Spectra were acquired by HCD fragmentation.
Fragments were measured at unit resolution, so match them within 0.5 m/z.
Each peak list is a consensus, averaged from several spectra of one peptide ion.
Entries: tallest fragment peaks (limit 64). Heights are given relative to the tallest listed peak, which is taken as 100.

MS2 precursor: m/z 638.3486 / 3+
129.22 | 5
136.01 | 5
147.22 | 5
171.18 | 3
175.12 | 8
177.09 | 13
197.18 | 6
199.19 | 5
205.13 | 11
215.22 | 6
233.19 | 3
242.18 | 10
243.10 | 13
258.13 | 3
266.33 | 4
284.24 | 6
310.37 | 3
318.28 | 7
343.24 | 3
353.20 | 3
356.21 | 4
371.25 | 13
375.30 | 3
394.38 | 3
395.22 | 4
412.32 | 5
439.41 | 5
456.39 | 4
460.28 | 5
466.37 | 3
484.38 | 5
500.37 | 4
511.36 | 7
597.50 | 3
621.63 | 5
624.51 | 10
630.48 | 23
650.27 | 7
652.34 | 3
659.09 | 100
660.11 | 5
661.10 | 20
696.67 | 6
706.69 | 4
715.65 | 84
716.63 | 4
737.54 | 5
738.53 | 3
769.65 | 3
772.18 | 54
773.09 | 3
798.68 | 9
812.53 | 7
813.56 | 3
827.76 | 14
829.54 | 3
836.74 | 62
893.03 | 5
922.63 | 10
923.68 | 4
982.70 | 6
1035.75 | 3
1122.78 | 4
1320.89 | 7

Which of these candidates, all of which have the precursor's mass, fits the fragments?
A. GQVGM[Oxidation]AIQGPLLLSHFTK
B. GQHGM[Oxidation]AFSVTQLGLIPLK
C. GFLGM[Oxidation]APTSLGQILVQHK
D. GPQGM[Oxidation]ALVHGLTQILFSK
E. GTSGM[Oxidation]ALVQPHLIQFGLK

Best fit: C

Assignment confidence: very high
Identified fragments:
147.22  y1
284.24  y2
412.32  y3
511.36  y4
624.51  y5
737.54  y6
922.63  y8
1035.75  y9
1122.78  y10
1320.89  y12
661.10  y12++
696.67  y13++
798.68  y15++
205.13  b2
318.28  b3
375.30  b4
129.22  y1-H2O
266.33  y2-H2O
394.38  y3-H2O
177.09  a2
738.53  y6 M+1
923.68  y8 M+1